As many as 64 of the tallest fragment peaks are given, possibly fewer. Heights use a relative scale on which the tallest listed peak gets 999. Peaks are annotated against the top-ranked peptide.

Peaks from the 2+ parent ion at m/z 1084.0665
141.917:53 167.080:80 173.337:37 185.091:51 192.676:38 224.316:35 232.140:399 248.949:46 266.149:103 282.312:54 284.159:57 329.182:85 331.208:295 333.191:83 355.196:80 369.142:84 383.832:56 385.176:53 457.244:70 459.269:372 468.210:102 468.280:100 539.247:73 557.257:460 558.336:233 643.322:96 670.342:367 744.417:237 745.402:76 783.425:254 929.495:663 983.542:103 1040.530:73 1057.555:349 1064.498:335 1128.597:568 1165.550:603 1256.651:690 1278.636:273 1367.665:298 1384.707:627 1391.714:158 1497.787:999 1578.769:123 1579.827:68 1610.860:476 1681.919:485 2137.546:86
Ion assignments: int(PS-H2O) = 167.080, int(PS) = 185.091, y2+ = 232.140, int(PSV-H2O) = 266.149, int(PSV) = 284.159, y3+ = 331.208, int(PSVA) = 355.196, b4-H2O+ = 369.142, y4+ = 459.269, b5-H2O+ = 468.210, int(PSVAL) = 468.280, b6-H2O+ = 539.247, b6+ = 557.257, y5+ = 558.336, b7+ = 670.342, y6+ = 744.417, b8+ = 783.425, y8+ = 929.495, y9+ = 1057.555, y10+ = 1128.597, y11+ = 1256.651, b13-NH3+ = 1278.636, y12+ = 1384.707, y13+ = 1497.787, y15+ = 1681.919
Ranked matches:
* SDPSVALLQQAQGQWVQVGR	99%
Modifications: none
Calculated mass: 2166.1182 Da
Precursor mass error: +0.1 ppm
Matched intensity: 72%
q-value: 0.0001
Order taken from the database: S1-V5, G13-Q14, G19-R20

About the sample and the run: Organism of origin: Homo sapiens. Conditions of this sample: strain: HCT116; material: cells; treatment: doxorubicin and biotin; dose: doxorubicin 1 µM; biotin 50 µM; time: 24 h; medium: McCoy's 5A with dialyzed FBS; extract: streptavidin enrichment of biotinylated proteins. enzyme=trypsin. Recorded on Q Exactive. Multiply charged fragments may be listed at their singly charged m/z, since the data were charge-deconvoluted.